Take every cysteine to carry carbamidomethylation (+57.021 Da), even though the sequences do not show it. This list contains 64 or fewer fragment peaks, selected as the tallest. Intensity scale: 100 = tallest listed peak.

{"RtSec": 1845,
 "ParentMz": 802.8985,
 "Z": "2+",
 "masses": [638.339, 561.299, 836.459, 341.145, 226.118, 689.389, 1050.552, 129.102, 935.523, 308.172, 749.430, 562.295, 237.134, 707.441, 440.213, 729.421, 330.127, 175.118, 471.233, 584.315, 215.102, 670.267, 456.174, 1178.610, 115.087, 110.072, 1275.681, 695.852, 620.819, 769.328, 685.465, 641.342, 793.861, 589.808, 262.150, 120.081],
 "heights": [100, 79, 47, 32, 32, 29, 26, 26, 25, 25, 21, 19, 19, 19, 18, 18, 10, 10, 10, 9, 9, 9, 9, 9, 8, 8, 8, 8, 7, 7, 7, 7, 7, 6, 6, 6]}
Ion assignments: [(120.08, "F immonium"), (175.12, "y1+"), (215.10, "b2+"), (226.12, "int(PQ)"), (262.15, "y2+"), (330.13, "b3+"), (341.15, "int(DPQ)"), (440.21, "int(PQDV)"), (561.30, "y5+"), (589.81, "y10++"), (638.34, "y11++"), (670.27, "b6+"), (689.39, "y6+"), (695.85, "y12++"), (769.33, "b7+"), (836.46, "y7+"), (935.52, "y8+"), (1050.55, "y9+"), (1178.61, "y10+"), (1275.68, "y11+")]
Best match: VDDPQDVFKPTTSR (99%)
Mods: none
Chemical formula: C69H109N19O25
Monoisotopic mass: 1603.7842 Da
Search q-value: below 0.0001
Protein: SUN domain-containing protein 1 (SUN1, O94901)
Position in protein: 332-345
Taxon: Homo sapiens
Residues whose order the peaks leave open: V1-D2, P10-T12

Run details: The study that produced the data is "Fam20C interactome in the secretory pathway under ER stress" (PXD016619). Material from Homo sapiens was analysed. The sample: strain: HepG2; material: cells; genotype: FLAG-tagged Fam20C overexpression; extract: anti-FLAG immunoprecipitation, in-gel digest. Proteolysis: trypsin. Spectra from Q Exactive, fragmentation method HCD.